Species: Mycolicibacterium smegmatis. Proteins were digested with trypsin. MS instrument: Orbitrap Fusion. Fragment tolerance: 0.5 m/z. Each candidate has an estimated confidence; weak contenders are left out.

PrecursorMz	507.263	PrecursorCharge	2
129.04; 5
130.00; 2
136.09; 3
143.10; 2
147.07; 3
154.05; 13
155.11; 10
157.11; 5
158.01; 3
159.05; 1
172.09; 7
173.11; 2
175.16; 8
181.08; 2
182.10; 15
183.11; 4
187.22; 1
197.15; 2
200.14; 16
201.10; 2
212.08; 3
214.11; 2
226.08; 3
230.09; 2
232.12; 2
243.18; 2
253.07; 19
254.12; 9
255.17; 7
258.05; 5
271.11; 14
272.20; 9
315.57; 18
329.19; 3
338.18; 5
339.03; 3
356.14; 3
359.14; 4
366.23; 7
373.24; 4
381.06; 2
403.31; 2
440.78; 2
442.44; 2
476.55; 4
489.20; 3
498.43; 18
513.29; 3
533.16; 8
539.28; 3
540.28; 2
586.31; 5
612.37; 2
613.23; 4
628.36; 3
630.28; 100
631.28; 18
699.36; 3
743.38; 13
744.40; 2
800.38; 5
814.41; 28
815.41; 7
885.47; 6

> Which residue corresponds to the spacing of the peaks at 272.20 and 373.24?
gap=101.04; residue=threonine (T); residue mass=101.05

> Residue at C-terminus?
Arginine, i.e. R.

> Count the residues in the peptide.
9 residues.

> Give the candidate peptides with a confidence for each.
QAALPC(cam)TPR, probability 99%

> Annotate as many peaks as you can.
  175.16 y1
  272.20 y2
  373.24 y3
  533.16 y4
  630.28 y5
  315.57 y5++
  743.38 y6
  814.41 y7
  885.47 y8
  200.14 b2
  271.11 b3
  157.11 y1-H2O
  182.10 b2-H2O
  253.07 b3-H2O
  366.23 b4-H2O
  172.09 a2
  243.18 a3
  498.43 parent-H2O++
  631.28 y5 13C
  744.40 y6 13C
  815.41 y7 13C

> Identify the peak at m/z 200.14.
m/z 200.14: b2, the first 2 residues (QA), charge 1+.

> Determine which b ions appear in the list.
b2 and b3.